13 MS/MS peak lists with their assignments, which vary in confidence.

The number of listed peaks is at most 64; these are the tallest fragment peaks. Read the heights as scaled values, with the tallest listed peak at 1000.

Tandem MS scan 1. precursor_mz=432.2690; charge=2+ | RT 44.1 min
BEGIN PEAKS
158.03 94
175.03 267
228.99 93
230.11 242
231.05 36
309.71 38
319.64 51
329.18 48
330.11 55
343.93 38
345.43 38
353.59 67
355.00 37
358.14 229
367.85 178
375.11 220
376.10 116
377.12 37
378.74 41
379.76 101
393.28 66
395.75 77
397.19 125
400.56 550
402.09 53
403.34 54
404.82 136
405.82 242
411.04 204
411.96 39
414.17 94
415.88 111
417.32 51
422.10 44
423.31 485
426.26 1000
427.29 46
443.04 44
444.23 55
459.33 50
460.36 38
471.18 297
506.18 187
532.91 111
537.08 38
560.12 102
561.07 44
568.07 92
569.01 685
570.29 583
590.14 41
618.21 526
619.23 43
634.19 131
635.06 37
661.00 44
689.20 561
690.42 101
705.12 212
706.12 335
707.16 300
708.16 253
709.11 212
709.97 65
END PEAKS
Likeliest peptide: no reliable match

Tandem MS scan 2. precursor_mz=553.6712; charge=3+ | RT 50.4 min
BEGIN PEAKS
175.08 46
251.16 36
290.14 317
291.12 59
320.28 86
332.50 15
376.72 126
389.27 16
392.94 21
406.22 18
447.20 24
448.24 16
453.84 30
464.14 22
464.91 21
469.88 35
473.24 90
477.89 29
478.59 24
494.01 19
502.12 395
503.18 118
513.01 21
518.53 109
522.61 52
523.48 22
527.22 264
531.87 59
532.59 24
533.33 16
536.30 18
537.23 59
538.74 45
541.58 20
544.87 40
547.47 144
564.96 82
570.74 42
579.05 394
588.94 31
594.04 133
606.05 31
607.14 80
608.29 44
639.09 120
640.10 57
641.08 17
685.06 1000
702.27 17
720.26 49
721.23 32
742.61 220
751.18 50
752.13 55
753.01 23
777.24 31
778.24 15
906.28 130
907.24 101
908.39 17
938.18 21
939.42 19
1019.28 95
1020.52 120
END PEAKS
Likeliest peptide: (+229.16)-YRDALPQLPK(+229.16)
Confidence in the match: doubtful, 35%
Explained peaks:
  473.24 y2 or b6^2+
  537.23 b7^2+
  594.04 b8^2+

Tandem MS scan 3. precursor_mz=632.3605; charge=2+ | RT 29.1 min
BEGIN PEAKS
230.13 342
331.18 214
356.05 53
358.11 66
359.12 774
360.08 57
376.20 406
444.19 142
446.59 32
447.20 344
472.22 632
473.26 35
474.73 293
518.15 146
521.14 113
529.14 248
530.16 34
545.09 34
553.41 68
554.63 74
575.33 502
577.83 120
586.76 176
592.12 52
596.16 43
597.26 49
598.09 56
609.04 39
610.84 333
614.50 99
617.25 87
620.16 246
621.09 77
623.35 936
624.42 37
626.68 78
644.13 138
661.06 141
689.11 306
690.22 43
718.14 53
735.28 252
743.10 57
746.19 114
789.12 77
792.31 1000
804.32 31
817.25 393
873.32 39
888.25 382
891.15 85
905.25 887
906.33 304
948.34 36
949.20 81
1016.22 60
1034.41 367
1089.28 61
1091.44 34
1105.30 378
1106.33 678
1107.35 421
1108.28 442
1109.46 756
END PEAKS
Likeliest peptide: (+229.16)-ENC(+57.02)LAAK(+229.16)
Confidence in the match: doubtful, 35%
Explained peaks:
  331.18 a1
  358.11 y1-H2O
  359.12 b1
  360.08 b1 M+1
  376.20 y1
  447.20 y2
  518.15 y3
  623.35 p-H2O^2+
  746.19 b4
  817.25 b5
  888.25 b6
  905.25 y6
  906.33 y6 M+1

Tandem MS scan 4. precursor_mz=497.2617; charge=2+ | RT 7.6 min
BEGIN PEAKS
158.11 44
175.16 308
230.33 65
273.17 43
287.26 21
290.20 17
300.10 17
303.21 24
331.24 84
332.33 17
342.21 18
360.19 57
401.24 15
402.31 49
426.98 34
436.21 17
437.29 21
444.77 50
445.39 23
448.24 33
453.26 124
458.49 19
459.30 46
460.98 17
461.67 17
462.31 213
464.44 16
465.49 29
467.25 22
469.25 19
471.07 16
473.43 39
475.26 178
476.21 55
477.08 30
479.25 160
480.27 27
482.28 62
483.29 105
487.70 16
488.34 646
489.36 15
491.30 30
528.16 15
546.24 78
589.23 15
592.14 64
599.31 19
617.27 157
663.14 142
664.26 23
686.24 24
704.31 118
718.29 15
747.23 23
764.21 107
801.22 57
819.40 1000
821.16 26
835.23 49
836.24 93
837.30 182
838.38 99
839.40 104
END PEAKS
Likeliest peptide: (+229.16)-TAGSASDR
Confidence in the match: fairly confident, 95%
Calculated mass: 992.5090 Da; Matched intensity: 57%; From protein: MAM domain-containing glycosylphosphatidylinositol anchor protein 2 (Mdga2, P60755); Position in protein: 77-84
Explained peaks:
  158.11 y1-NH3
  175.16 y1
  273.17 y2-NH3
  303.21 a1
  331.24 b1
  360.19 y3-NH3
  402.31 b2
  448.24 y4
  459.30 b3
  488.34 p-H2O^2+
  546.24 b4
  592.14 y6
  617.27 b5
  663.14 y7
  664.26 y7 M+1
  686.24 b6-H2O
  704.31 b6
  801.22 b7-H2O
  819.40 b7

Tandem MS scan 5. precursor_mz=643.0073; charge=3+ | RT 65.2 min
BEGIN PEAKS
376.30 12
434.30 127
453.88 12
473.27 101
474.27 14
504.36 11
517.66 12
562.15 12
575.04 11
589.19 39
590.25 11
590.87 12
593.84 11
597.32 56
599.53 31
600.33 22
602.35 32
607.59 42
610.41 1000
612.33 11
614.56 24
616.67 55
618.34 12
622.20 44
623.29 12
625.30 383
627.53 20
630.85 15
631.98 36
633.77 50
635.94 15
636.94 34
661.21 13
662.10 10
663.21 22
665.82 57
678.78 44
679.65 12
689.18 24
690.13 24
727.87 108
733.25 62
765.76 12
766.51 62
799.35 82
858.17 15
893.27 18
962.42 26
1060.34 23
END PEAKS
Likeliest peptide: (+229.16)-GPAAAPGAAS(+79.97)PPAEPK(+229.16)
Confidence in the match: fairly confident, 90%
Calculated mass: 1926.0018 Da; Matched intensity: 53%; From protein: Ubiquilin-2 (Ubqln2, Q9QZM0); Position in protein: 16-31
Explained peaks:
  434.30 y6^2+
  473.27 y2
  474.27 y2 M+1
  597.32 b5
  602.35 y3
  610.41 p-H3PO4^3+
  614.56 b13-H3PO4^2+
  663.21 b13^2+
  665.82 y11^2+
  678.78 b14-H3PO4^2+
  962.42 b10-H3PO4
  1060.34 b10

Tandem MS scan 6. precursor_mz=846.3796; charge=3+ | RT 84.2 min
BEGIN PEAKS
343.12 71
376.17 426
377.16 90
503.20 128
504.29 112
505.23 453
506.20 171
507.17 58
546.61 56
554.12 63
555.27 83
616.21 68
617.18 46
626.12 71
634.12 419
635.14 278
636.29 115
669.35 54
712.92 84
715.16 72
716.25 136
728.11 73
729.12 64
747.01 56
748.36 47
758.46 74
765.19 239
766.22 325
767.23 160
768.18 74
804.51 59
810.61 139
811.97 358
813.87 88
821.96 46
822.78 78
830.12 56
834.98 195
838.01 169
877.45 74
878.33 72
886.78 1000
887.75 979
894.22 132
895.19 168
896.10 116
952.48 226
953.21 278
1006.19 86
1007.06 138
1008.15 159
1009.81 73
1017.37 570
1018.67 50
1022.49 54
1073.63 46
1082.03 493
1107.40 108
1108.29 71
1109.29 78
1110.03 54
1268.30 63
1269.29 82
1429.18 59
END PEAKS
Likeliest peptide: no confident match

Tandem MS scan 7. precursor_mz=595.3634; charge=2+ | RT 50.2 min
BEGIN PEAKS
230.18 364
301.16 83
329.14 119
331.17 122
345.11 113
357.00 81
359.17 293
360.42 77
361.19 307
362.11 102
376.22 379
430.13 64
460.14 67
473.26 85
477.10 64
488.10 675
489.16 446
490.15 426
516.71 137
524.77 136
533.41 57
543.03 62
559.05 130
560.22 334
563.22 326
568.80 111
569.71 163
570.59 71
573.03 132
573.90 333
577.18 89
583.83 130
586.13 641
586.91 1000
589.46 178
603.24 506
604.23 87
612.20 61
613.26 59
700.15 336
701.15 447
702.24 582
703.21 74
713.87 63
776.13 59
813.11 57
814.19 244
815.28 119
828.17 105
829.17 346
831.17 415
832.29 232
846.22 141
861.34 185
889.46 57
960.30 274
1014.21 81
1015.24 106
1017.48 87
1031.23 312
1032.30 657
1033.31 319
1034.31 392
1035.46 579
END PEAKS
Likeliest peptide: unknown

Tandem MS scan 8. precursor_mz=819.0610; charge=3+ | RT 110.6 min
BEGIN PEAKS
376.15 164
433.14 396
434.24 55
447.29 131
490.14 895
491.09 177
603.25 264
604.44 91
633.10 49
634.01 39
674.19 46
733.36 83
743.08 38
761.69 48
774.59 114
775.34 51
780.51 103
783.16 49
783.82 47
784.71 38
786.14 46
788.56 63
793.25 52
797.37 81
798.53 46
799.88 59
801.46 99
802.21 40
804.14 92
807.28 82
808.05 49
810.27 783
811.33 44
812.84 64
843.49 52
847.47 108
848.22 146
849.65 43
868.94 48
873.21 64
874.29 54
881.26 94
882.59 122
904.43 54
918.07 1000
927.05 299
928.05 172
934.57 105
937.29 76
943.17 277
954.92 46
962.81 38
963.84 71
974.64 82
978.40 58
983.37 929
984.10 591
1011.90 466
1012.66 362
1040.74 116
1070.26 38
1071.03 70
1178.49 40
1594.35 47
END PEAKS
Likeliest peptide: (+229.16)-FLEDDTS(+79.97)DPTYTSALGGK(+229.16)
Confidence in the match: doubtful, 35%
Close rivals: (+229.16)-FLEDDTSDPT(+79.97)YTSALGGK(+229.16) - doubtful, 20%; (+229.16)-FLEDDTSDPTY(+79.97)TSALGGK(+229.16) - doubtful, 10%; (+229.16)-FLEDDT(+79.97)SDPTYTSALGGK(+229.16) - doubtful, 10%
Same sequence; the site is what is uncertain.
Explained peaks, assuming the first:
  376.15 y1
  433.14 y2
  434.24 y2 M+1
  490.14 y3
  491.09 y3 M+1
  603.25 y4
  604.44 y4 M+1
  674.19 y5
  797.37 b11^2+
  804.14 y13^2+
  848.22 b12^2+
  927.05 b14^2+
  934.57 b15-H3PO4^2+ or y16-H3PO4^2+
  962.81 b16-H3PO4^2+
  983.37 y16^2+ or b15^2+
  1011.90 b16^2+
  1040.74 b17^2+

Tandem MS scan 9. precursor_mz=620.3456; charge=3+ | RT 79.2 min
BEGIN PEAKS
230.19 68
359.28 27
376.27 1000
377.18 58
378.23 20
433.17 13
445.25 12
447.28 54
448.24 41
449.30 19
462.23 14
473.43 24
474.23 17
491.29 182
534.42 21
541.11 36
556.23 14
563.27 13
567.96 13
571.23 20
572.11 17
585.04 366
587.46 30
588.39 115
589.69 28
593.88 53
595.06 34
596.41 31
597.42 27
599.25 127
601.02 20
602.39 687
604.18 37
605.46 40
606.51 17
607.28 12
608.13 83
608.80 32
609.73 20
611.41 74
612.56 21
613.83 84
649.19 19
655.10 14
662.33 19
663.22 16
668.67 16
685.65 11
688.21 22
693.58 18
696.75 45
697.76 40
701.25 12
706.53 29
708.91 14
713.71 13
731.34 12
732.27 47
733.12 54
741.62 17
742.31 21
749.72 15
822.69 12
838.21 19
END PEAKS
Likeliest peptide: none found

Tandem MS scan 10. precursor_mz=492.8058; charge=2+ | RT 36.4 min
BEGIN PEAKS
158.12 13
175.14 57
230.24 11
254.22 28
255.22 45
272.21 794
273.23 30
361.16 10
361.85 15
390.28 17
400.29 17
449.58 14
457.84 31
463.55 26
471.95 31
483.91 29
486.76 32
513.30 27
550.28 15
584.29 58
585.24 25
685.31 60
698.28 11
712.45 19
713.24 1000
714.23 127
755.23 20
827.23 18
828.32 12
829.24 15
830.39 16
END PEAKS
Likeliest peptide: (+229.16)-GLLAEPR
Confidence in the match: fairly confident, 90%
Calculated mass: 983.5967 Da; Matched intensity: 85%; From protein: Microtubule-associated protein 1A (Map1a, Q9QYR6); Position in protein: 544-550
Explained peaks:
  175.14 y1
  254.22 y2-H2O
  255.22 y2-NH3
  272.21 y2
  483.91 p-H2O^2+
  513.30 b3
  584.29 b4
  685.31 a5
  713.24 b5
  714.23 b5 M+1

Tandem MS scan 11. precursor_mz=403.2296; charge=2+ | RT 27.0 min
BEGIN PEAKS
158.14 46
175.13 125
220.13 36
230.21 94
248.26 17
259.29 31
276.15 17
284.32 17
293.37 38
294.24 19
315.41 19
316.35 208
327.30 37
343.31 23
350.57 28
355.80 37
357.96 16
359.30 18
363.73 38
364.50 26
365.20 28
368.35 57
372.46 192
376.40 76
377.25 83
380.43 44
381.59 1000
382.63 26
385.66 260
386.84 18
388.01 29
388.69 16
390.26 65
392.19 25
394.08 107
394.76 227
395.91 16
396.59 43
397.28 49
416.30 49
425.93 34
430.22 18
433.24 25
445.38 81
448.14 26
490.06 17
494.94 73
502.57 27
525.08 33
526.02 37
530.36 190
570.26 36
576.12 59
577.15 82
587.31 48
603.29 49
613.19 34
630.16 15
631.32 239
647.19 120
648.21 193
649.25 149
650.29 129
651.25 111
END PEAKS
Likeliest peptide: unidentified

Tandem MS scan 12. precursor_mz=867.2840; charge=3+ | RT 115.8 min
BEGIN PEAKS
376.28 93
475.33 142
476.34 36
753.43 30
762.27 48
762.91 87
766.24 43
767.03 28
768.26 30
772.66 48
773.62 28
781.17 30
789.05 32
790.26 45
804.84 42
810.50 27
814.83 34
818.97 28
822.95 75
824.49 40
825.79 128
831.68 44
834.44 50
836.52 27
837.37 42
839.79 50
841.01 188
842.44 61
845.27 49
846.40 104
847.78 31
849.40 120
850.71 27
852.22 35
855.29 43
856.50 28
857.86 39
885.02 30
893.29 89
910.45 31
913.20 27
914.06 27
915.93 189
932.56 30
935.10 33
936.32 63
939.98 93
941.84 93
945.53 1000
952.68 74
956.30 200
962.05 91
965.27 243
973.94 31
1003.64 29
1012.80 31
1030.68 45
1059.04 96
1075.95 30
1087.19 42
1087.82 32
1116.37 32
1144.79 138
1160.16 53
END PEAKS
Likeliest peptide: not identified

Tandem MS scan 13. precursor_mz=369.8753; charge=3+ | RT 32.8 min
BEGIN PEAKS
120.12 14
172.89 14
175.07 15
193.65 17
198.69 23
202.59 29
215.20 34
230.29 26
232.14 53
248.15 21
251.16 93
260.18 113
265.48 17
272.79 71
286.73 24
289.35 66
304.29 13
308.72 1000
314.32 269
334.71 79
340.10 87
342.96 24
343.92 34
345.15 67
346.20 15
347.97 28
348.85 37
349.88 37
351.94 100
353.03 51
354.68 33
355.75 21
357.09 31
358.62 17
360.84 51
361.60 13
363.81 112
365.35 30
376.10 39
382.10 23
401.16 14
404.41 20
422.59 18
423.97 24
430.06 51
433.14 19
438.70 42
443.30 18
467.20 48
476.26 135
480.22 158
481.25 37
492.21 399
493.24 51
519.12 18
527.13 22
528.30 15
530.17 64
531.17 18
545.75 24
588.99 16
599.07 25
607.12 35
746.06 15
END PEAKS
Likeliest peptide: (+229.16)-RDDFIGR
Confidence in the match: fairly confident, 95%
Calculated mass: 1106.6035 Da; Matched intensity: 47%; From protein: Multiple C2 and transmembrane domain-containing protein 1 (Mctp1, E9PV86); Position in protein: 497-503
Explained peaks:
  232.14 y2
  251.16 b2^2+
  308.72 b3^2+
  345.15 y3
  363.81 p-H2O^3+
  382.10 b4^2+
  438.70 b5^2+
  467.20 b6^2+
  492.21 y4
  493.24 y4 M+1
  607.12 y5

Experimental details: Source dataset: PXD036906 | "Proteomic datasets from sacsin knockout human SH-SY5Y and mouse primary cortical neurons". The material is from Mus musculus. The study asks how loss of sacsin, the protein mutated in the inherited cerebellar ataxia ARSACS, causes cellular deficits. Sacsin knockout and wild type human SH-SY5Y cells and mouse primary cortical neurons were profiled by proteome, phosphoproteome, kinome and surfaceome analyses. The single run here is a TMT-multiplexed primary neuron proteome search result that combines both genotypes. Digestion of the proteins employed trypsin. Fragmentation: CID. MS2 resolution: low (0.5 m/z tolerance).